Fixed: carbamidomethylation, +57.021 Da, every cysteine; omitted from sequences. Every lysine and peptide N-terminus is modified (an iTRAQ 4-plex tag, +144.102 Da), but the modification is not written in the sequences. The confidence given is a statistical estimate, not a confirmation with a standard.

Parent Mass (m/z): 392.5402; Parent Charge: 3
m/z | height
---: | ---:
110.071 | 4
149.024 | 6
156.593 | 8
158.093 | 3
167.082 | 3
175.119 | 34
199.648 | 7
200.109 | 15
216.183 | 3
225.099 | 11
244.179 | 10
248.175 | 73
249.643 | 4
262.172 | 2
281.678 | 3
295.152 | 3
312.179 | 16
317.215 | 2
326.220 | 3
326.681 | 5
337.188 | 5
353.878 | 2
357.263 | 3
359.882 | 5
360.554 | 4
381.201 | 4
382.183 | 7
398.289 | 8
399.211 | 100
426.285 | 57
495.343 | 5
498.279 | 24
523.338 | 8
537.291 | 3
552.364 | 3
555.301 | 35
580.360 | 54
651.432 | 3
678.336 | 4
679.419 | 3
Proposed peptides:
* VLS(ph)PGVSHR - almost certain, 99%
PTMs: phosphorylation on S3 | Mass error: +0.5 ppm | From protein: Mediator of DNA damage checkpoint protein 1 (MDC1, Q14676) | Residues: 106-114 | Species: Homo sapiens
Annotation:
110.07: imm H
156.59: y2 2+
158.09: y1-NH3
175.12: y1
200.11: y3 2+
216.18: a1
225.10: SH internal
244.18: b1
249.64: y4 2+
295.15: y2-NH3
312.18: y2
326.68: y6 2+
357.26: b2
359.88: p-H3PO4 3+
381.20: y3-H2O
382.18: y3-NH3
399.21: y3
426.29: b3-H3PO4
498.28: y4
523.34: b4-H3PO4
537.29: y5-H2O
555.30: y5
580.36: b5-H3PO4
678.34: b5

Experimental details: This sample is of Homo sapiens origin. Protease for the digest: trypsin. Which instrument? LTQ Orbitrap Velos.